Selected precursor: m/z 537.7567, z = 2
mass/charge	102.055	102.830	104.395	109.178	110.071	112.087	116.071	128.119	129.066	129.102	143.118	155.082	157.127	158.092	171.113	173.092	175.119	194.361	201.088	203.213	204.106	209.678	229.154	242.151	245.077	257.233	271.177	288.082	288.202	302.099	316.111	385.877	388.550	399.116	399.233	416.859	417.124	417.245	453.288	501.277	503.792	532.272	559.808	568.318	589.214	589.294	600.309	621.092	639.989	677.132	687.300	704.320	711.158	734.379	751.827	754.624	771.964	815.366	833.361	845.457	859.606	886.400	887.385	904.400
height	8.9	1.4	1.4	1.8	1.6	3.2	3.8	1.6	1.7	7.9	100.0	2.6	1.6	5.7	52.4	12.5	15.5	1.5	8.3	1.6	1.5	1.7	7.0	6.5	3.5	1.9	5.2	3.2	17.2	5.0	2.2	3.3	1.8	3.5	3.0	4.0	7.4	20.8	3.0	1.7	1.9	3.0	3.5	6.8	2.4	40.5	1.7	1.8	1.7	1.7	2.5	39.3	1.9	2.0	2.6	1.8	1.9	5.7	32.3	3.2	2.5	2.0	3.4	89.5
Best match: AVAEDGDELR
Certainty: 99%
Chemical formula: C43H71N13O19; Mass error: -0.1 ppm; Bond coverage: 8 of 9; Species: Homo sapiens; Neutral mass: 1073.499 Da; Stretches of unproven order: A1-V2
Ions assigned: 102.055 = E immonium, 112.087 = R-NH3 immonium, 143.118 = a(2), 158.092 = y(1)-NH3, 171.113 = b(2), 173.092 = internal AE-CO, 175.119 = y(1), 201.088 = internal AE, 242.151 = b(3), 245.077 = internal ED, 271.177 = y(2)-NH3, 288.082 = internal DGD, 288.202 = y(2), 302.099 = internal EDG, 316.111 = internal AED, 399.233 = y(3)-H2O, 417.124 = internal EDGD, 417.245 = y(3), 532.272 = y(4), 589.294 = y(5), 687.300 = y(6)-NH3, 704.320 = y(6), 833.361 = y(7), 904.400 = y(8)

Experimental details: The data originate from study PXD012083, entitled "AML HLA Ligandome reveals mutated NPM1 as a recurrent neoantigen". Species of origin: Homo sapiens. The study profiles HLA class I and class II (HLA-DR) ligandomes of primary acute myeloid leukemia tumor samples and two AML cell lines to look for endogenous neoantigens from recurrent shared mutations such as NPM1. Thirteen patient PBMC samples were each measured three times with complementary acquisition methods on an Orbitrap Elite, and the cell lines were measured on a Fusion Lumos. Recorded for this sample: material: peripheral blood mononuclear cells; clinical group: acute myeloid leukemia; extract: HLA-bound peptides (immunoprecipitation). Digestion protocol: none (no protease). Fragmentation: HCD.